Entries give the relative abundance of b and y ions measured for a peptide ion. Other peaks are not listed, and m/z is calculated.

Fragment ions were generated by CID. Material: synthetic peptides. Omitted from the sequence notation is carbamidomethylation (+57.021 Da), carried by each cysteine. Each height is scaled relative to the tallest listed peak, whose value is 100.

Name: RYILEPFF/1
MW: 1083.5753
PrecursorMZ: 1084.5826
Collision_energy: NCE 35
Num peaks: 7
320.172 1 b2
410.207 5 y3
433.256 5 b3
546.340 16 b4
675.382 100 b5
772.435 2 b6
919.504 13 b7

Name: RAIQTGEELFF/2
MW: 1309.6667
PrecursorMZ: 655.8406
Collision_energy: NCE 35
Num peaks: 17
313.155 20 y2
314.182 3 b6++
341.230 3 b3
426.239 2 y3
443.225 5 b8++
469.288 6 b4
499.767 37 b9++
555.281 6 y4
570.336 3 b5
573.301 100 b10++
627.357 4 b6
756.400 6 b7
842.393 3 y7
885.442 13 b8
970.452 2 y8
998.527 51 b9
1145.595 6 b10

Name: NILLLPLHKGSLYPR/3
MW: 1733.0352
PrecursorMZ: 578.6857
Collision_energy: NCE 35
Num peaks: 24
228.134 11 b2
272.172 2 y2
341.218 23 b3
410.737 3 y7++
435.235 3 y3
454.302 11 b4
479.267 8 y8++
521.842 4 b9++
535.809 3 y9++
548.319 3 y4
550.353 10 b10++
567.386 14 b5
584.335 11 y10++
635.351 2 y5
640.877 34 y11++
650.411 1 b12++
692.373 8 y6
697.419 100 y12++
731.943 6 b13++
753.961 86 y13++
780.469 2 b14++
820.468 3 y7
914.582 2 b8
957.526 1 y8

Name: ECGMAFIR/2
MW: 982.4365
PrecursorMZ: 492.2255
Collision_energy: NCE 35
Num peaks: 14
175.119 20 y1
288.203 62 y2
290.081 8 b2
347.689 1 y6++
427.704 5 y7++
435.271 84 y3
478.142 7 b4
506.309 100 y4
549.180 2 b5
637.349 7 y5
694.370 42 y6
696.248 1 b6
809.332 3 b7
854.401 1 y7

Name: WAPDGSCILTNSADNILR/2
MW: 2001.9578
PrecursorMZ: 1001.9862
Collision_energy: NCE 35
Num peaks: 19
515.330 5 y4
630.357 4 y5
701.394 2 y6
767.388 1 y14++
774.288 2 b7
788.426 6 y7
873.428 100 y16++
887.372 5 b8
902.469 10 y8
908.947 6 y17++
1101.503 2 b10
1116.601 11 y10
1229.685 3 y11
1389.715 4 y12
1476.748 1 y13
1488.642 3 b14
1533.769 5 y14
1715.769 1 b16
1745.849 2 y16

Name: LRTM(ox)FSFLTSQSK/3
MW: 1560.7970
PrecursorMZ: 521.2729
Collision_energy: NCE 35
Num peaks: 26
234.145 7 y2
270.192 2 b2
275.645 5 y5++
332.187 12 y6++
333.176 5 b5++
362.203 11 y3
371.240 1 b3
376.692 39 b6++
405.721 11 y7++
449.235 28 y4
450.226 51 b7++
506.768 100 b8++
550.283 70 y5
557.292 28 b9++
596.289 2 y10++
600.808 7 b10++
646.813 5 y11++
663.367 29 y6
664.837 19 b11++
665.344 13 b5
708.353 7 b12++
724.864 1 y12++
752.376 10 b6
810.436 18 y7
899.444 14 b7
1012.528 3 b8

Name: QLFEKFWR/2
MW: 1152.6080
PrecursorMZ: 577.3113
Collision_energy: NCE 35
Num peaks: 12
175.119 8 y1
242.150 17 b2
361.198 42 y2
389.218 17 b3
456.740 50 y6++
508.267 83 y3
513.282 33 y7++
518.261 17 b4
636.362 83 y4
765.404 50 y5
912.473 100 y6
979.504 8 b7

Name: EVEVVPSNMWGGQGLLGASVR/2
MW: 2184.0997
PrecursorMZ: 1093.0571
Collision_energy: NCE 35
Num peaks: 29
358.161 2 b3
361.219 3 y3
432.257 1 y4
457.229 10 b4
489.278 8 y5
556.298 13 b5
602.362 6 y6
715.446 1 y7
772.468 8 y8
815.412 56 y16++
864.946 19 y17++
900.526 2 y9
914.480 2 y18++
957.548 6 y10
979.002 6 y19++
985.466 3 b9
1014.569 19 y11
1171.545 5 b10
1200.648 12 y12
1228.567 2 b11
1331.689 5 y13
1413.647 3 b13
1445.732 3 y14
1532.764 2 y15
1583.752 3 b15
1629.817 100 y16
1696.836 5 b16
1728.885 7 y17
1824.895 4 b18

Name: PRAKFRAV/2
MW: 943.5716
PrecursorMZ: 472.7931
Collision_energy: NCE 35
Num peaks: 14
189.123 2 y2
254.161 31 b2
325.198 3 b3
345.224 5 y3
346.216 1 y6++
378.735 66 b6++
414.254 21 b7++
424.267 100 y7++
453.293 6 b4
492.293 5 y4
600.362 4 b5
620.388 10 y5
691.425 64 y6
827.500 2 b7

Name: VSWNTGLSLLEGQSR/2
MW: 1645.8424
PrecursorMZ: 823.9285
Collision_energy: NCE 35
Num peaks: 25
262.151 8 y2
390.210 7 y3
447.231 55 y4
487.230 7 b4
576.274 68 y5
588.278 9 b5
645.299 3 b6
689.358 66 y6
730.878 61 y13++
758.383 14 b7
774.394 8 y14++
802.442 38 y7
845.415 2 b8
889.474 100 y8
958.499 12 b9
1002.558 23 y9
1059.579 67 y10
1071.583 21 b10
1160.627 30 y11
1200.626 25 b11
1257.647 5 b12
1274.670 20 y12
1385.706 10 b13
1460.749 2 y13
1472.738 4 b14

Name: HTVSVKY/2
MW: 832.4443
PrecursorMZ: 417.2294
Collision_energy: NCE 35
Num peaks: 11
182.081 33 y1
239.114 83 b2
310.176 14 y2
326.692 5 b6++
338.182 40 b3
409.245 8 y3
425.214 4 b4
496.277 39 y4
524.283 30 b5
595.345 100 y5
652.378 25 b6

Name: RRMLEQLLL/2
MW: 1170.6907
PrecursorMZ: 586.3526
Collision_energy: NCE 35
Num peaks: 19
245.186 8 y2
279.171 2 b4++
313.210 5 b2
343.692 21 b5++
358.270 3 y3
407.721 40 b6++
444.250 3 b3
464.263 82 b7++
486.329 5 y4
508.302 3 y8++
520.805 100 b8++
557.334 16 b4
615.371 2 y5
686.377 16 b5
728.455 2 y6
814.435 5 b6
927.519 5 b7
1015.597 3 y8
1040.603 1 b8

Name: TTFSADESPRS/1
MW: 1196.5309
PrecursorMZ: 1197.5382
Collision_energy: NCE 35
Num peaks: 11
359.204 4 y3
446.236 30 y4
575.278 100 y5
690.305 6 y6
752.310 2 b7
761.342 5 y7
839.342 1 b8
848.374 3 y8
995.443 10 y9
1092.496 36 b10
1096.491 5 y10